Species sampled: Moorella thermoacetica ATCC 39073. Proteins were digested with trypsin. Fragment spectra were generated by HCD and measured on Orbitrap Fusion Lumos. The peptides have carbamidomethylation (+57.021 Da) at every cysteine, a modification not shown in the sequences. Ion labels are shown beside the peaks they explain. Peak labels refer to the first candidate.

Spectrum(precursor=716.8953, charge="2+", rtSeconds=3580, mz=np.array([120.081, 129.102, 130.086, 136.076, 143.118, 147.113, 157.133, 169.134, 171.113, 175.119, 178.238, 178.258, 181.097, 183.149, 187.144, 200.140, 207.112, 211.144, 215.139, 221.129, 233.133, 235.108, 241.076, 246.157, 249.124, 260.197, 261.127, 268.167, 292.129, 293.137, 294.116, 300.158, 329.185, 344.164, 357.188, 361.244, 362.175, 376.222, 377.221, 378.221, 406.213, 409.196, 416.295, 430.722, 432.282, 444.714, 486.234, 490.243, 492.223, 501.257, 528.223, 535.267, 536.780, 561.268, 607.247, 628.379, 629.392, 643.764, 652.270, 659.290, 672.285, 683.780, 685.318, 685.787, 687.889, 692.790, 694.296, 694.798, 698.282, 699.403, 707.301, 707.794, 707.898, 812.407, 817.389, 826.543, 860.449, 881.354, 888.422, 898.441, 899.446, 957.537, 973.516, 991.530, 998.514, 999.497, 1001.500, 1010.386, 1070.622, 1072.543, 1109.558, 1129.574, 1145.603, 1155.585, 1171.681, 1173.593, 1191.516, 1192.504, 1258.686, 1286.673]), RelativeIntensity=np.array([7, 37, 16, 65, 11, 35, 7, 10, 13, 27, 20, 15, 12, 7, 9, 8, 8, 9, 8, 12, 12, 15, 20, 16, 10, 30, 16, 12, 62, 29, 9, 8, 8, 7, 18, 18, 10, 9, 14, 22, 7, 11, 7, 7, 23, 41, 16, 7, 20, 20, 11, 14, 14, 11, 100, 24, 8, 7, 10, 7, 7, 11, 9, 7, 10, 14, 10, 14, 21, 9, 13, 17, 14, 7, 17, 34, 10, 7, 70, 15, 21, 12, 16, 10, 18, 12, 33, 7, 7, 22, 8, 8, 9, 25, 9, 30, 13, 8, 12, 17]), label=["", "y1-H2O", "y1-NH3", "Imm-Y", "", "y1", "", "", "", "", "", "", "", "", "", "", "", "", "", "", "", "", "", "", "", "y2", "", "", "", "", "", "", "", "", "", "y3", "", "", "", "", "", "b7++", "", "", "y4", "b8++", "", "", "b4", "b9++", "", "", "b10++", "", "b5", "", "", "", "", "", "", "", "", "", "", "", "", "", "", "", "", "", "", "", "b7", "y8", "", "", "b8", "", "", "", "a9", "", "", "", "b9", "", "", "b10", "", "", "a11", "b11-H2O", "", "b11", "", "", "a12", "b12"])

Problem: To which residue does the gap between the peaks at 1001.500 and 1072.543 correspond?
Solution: The match is alanine (A): gap 71.043, residue mass 71.037.

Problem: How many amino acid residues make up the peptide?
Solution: It has 13 residues.

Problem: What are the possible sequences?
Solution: GRYDDPIAIATLK
P(correct): 0.99

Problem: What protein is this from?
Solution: 4Fe-4S ferredoxin, iron-sulfur binding protein (Moth_1194, Q2RJ81), residues 218 to 230.

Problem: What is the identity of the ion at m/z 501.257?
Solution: The ion observed at m/z 501.257 is b9++. It represents the first 9 residues (GRYDDPIAI), charge 2+.

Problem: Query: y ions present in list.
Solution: y1, y2, y3, y4 and y8.

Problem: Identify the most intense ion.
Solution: The annotation at m/z 607.247 is b5, which stands for the first 5 residues (GRYDD), charge 1+.